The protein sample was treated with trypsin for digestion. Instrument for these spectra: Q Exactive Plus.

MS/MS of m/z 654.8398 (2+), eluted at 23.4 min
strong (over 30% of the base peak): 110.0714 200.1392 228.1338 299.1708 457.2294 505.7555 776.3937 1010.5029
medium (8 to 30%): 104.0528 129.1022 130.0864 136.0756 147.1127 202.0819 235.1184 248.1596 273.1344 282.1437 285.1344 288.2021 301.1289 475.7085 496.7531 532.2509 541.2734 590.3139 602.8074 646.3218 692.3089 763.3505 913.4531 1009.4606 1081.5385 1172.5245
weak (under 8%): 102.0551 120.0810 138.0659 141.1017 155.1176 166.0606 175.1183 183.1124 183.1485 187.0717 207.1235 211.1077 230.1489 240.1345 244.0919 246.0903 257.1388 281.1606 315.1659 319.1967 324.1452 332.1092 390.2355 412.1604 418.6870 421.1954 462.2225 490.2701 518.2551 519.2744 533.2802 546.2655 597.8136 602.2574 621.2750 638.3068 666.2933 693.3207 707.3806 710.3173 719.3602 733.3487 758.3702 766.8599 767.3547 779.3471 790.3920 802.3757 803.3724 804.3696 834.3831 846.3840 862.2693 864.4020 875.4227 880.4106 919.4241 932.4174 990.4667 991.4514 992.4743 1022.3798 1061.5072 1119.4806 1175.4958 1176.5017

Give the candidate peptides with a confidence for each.
NLAPHWAEAATK
How sure: 99%

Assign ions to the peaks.
102.06 = Imm-E, 110.07 = Imm-H, 129.10 = y1-H2O, 130.09 = y1-NH3, 147.11 = y1, 200.14 = a2, 207.12 = int(PH-CO), 211.11 = b2-NH3, 228.13 = b2, 230.15 = y2-H2O, 235.12 = int(PH), 248.16 = y2, 281.16 = b3-H2O, 282.14 = b3-NH3, 299.17 = b3, 319.20 = y3, 324.15 = int(HW), 390.24 = y4, 421.20 = int(PHW), 457.23 = y8²⁺, 496.75 = y9-H2O²⁺, 505.76 = y9²⁺, 519.27 = y5, 533.28 = b5, 541.27 = y10²⁺, 590.31 = y6, 597.81 = y11²⁺, 621.28 = int(PHWAE), 646.32 = prec-NH3²⁺, 692.31 = int(PHWAEA), 719.36 = b6, 776.39 = y7, 790.39 = b7, 913.45 = y8, 990.47 = b9, 1010.50 = y9, 1061.51 = b10, 1081.54 = y10

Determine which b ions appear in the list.
b2, b3, b5, b6, b7, b9 and b10.

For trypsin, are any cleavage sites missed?
No missed cleavages.

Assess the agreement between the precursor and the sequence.
Computed m/z 654.8384, giving +2.1 ppm error.

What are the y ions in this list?
y1, y2, y3, y4, y5, y6, y7, y8, y9, y10 and y11.